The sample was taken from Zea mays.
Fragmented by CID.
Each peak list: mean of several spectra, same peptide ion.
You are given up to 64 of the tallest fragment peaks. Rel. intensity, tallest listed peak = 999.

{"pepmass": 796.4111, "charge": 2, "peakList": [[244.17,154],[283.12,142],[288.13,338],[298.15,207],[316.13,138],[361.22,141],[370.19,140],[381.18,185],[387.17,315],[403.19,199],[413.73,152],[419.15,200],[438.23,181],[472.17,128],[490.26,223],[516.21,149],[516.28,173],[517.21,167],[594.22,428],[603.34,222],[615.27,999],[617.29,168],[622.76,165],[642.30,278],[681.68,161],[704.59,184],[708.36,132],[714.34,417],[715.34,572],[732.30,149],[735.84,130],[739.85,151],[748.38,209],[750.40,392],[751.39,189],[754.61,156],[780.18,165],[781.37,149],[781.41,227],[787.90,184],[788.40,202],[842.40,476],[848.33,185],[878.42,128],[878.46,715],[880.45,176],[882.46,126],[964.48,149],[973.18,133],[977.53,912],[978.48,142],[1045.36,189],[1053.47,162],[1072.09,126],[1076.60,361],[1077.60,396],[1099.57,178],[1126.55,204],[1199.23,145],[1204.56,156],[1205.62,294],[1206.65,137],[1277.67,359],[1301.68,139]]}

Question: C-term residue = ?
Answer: Arginine, R.

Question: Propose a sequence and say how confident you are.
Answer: PSMAEVVQFLESVR (prob. 0.99)

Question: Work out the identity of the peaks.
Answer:
- 288.13: a3
- 316.13: b3
- 361.22: y3
- 387.17: b4
- 419.15: internal SMAE
- 490.26: y4
- 516.21: b5
- 603.34: y5
- 615.27: b6
- 714.34: b7
- 750.40: y6
- 842.40: b8
- 878.46: y7
- 977.53: y8
- 1076.60: y9
- 1077.60: y9 isotope
- 1205.62: y10

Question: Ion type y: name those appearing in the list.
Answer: y3, y4, y5, y6, y7, y8, y9 and y10.

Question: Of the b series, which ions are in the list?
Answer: b3, b4, b5, b6, b7 and b8.